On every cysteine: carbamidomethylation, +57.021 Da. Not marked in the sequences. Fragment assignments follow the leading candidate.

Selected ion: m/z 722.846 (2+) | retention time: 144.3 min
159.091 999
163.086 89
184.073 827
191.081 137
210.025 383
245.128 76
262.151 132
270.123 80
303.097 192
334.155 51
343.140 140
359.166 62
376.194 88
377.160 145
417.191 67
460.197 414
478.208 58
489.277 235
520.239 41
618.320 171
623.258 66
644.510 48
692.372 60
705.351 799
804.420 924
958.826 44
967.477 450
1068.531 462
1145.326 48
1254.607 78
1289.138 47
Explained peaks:
* 159.091 = W immonium
* 163.086 = a1
* 191.081 = b1
* 262.151 = y2
* 359.166 = y3-17
* 376.194 = y3
* 377.160 = b2
* 460.197 = b3-18
* 478.208 = b3
* 489.277 = y4
* 618.320 = y5
* 623.258 = b4-18
* 705.351 = y6
* 804.420 = y7
* 967.477 = y8
* 1068.531 = y9
* 1254.607 = y10
Assignment: (carb)-FWTYVSEINSR
ID confidence: probable
Mods: carbamylation on the N-terminus
Theoretical neutral mass: 1443.6783 Da
Cleavages seen: 9 of 10

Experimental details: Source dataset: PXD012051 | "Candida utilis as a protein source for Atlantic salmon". Taxonomy: Salmo salar. Recorded for this sample: material: blood plasma. The peptides result from digestion with trypsin. Acquisition instrument: Q Exactive.